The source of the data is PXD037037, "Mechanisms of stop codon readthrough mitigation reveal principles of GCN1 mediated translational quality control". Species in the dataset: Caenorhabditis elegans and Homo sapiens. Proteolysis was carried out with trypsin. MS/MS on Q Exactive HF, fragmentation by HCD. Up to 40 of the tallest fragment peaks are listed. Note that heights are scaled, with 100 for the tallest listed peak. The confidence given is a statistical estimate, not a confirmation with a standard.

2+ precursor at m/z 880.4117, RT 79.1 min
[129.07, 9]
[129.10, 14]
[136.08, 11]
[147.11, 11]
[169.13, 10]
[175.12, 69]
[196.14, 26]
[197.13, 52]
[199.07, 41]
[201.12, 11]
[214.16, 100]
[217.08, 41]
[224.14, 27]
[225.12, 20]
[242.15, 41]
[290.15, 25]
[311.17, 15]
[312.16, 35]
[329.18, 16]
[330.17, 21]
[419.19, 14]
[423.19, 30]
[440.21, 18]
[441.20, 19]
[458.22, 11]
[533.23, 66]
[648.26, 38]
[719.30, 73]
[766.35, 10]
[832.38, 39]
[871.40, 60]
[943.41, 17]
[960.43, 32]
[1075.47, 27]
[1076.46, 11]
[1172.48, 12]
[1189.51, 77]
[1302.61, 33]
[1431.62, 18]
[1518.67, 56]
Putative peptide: QLSELNDQLADNEDR
Reliability: firm, 99%
Modifications: none; Formula: C70H114N22O31; Calculated mass: 1758.8020 Da; Mass error: +3.9 ppm; Intensity explained: 79%; Bonds covered: 12 of 14; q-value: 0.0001; Protein's organism: Caenorhabditis elegans; Neutral mass: 1758.809 Da; Residues whose order the peaks leave open: Q1-L2, D7-Q8
What each peak is:
214.16 a2
1189.51 y10
719.30 y6
175.12 y1
533.23 y4
871.40 precursor-H2O 2+
1518.67 y13
217.08 int. SE
199.07 int. SE-H2O
242.15 b2
832.38 y7
648.26 y5
312.16 b3-NH3
224.14 b2-H2O
1075.47 y9
290.15 y2
330.17 int. LSE
225.12 b2-NH3
441.20 b4-NH3
440.21 b4-H2O
943.41 y8-NH3
329.18 b3
311.17 b3-H2O
419.19 y3
1172.48 y10-NH3
458.22 b4
201.12 int. LS